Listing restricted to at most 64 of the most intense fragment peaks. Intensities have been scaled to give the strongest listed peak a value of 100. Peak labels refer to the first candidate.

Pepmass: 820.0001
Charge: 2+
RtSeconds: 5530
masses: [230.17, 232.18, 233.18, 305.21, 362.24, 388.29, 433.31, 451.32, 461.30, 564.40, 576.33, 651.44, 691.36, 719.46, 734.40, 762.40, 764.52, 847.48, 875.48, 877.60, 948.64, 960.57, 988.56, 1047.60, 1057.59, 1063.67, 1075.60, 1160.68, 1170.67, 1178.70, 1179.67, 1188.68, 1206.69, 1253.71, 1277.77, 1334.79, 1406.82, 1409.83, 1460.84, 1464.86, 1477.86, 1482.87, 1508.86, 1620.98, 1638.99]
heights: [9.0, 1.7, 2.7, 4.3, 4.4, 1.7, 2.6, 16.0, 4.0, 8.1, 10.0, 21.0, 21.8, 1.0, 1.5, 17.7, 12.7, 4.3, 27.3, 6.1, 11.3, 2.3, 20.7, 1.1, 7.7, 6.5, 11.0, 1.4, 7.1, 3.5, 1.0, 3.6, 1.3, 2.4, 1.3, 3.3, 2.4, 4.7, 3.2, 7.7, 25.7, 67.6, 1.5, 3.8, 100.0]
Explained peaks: parent at 1638.99; b6 at 875.48; b4 at 691.36; y3 at 651.44; b7 at 988.56; b5 at 762.40; y1 at 451.32; y4 at 764.52; y6 at 948.64; b8 at 1075.60; b3 at 576.33; y2 at 564.40; b8-18 at 1057.59; b9-18 at 1170.67; y7 at 1063.67; y5 at 877.60; b1 at 362.24; intact tag at 305.21; a6 at 847.48; b2 at 461.30; b9 at 1188.68; y8 at 1178.70; a2 at 433.31; a7 at 960.57; a5 at 734.40; y8-18 at 1160.68; y9 at 1277.77; a8 at 1047.60
Sequence: [+304.2071]-GVDDALLSLK[+304.2071]
Probability correct: 99%
Mods: a TMTpro tag on the N-terminus and a TMTpro tag on K10 | Theoretical neutral mass: 1637.9849 Da | Bond coverage: 9 of 9 | Source protein: Glutamate receptor ionotropic, NMDA 2B (Grin2b, Q00960) | Location: 713-722 | Taxon: Rattus norvegicus | Precursor neutral mass: 1637.986 Da | Residues whose order the peaks leave open: none

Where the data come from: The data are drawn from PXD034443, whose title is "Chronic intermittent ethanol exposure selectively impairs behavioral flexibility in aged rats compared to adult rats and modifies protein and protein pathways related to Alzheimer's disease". Species sampled: Rattus norvegicus. Sample conditions: material: hippocampus; time: young adult (8 weeks old at start); tmt mix: ethanol gavage and water gavage rats; fraction: 5. enzyme=trypsin. Note that the instrument was Q Exactive HF.